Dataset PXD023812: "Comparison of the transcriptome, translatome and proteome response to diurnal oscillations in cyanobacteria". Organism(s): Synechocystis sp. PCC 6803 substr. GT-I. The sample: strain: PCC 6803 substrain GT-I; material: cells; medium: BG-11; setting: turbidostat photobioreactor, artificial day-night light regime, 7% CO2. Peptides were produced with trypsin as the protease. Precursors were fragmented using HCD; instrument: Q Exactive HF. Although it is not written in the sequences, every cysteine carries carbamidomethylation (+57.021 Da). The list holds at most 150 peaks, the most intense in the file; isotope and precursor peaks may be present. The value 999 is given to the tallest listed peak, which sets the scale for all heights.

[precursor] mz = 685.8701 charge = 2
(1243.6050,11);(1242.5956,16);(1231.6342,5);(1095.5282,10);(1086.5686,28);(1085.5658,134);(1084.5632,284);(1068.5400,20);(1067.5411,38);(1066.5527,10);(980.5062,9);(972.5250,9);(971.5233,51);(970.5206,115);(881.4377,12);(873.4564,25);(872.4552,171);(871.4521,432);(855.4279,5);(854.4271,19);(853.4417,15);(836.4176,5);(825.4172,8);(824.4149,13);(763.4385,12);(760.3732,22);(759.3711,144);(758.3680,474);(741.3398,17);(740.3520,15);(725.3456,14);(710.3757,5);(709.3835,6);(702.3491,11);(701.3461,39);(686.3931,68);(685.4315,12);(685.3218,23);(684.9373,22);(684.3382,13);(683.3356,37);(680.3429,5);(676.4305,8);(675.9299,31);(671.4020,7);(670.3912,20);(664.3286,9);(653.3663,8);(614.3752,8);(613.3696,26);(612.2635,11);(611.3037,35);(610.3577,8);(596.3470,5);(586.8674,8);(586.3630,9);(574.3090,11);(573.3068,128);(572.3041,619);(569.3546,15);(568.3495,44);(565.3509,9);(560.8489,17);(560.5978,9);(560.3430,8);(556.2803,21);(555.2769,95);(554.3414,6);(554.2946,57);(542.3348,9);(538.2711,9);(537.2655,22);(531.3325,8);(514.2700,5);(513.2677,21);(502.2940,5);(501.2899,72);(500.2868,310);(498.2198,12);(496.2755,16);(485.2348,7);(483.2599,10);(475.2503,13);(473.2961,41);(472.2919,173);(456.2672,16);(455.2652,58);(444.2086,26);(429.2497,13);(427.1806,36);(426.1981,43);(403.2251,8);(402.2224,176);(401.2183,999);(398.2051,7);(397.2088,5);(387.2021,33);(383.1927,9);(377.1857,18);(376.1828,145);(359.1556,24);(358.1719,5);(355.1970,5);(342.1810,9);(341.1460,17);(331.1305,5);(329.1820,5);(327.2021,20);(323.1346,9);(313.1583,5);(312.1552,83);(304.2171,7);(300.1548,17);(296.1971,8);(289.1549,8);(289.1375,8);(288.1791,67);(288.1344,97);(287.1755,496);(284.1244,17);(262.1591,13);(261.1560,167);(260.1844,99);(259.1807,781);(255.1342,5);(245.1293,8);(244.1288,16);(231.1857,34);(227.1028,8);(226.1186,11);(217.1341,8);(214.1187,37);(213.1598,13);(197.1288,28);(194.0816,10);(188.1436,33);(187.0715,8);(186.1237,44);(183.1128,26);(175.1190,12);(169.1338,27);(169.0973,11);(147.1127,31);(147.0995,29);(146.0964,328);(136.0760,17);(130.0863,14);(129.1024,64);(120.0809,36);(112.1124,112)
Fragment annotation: a1 112.11, imm. F 120.08, y1-H2O 129.10, y1-NH3 130.09, y1 147.11, internal-PV-CO 169.13, internal-NV-CO 186.12, internal-GE 187.07, internal-PV 197.13, internal-VL 213.16, internal-NV 214.12, internal-EP 227.10, y2-NH3 244.13, a2 259.18, a2 iso1 260.18, y2 261.16, y2 iso1 262.16, internal-GEP 284.12, b2 287.18, b2 iso1 288.18, internal-LGE 300.15, internal-PVD 312.16, internal-PVD iso1 313.16, internal-NVL 327.20, y3-H2O 358.17, y3-NH3 359.16, y3 376.18, y3 iso1 377.19, internal-GEPV 383.19, internal-LGEP 397.21, b3 401.22, b3 iso1 402.22, b3 iso2 403.23, internal-PVDN 426.20, a4 472.29, a4 iso1 473.30, y4 475.25, b4-NH3 483.26, b4 500.29, b4 iso1 501.29, b4 iso2 502.29, y5-H2O 554.29, y5-NH3 555.28, y5-NH3 iso1 556.28, y5 572.30, y5 iso1 573.31, y5 iso2 574.31, b5-NH3 596.35, b5 613.37, b5 iso1 614.38, b6-NH3 653.37, b6 670.39, y6-H2O 683.34, y6-H2O iso1 684.34, y6 701.35, y6 iso1 702.35, y7-H2O 740.35, y7-NH3 741.34, y7 758.37, y7 iso1 759.37, y7 iso2 760.37, y8-H2O 853.44, y8-NH3 854.43, y8-NH3 iso1 855.43, y8 871.45, y8 iso1 872.46, y8 iso2 873.46, y9 970.52, y9 iso1 971.52, y9 iso2 972.53, y10-H2O 1066.55, y10-NH3 1067.54, y10-NH3 iso1 1068.54, y10 1084.56, y10 iso1 1085.57, y10 iso2 1086.57, y11 1231.63
Proposed sequence: [+26.0157]-IFNVLGEPVDNK (confidence 0.90)
Modified residues: an acetaldehyde adduct on the N-terminus | Mass error: +1.1 ppm | Intensity explained: 83% | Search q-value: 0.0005 | Neutral mass: 1369.726 Da | Order taken from the database: none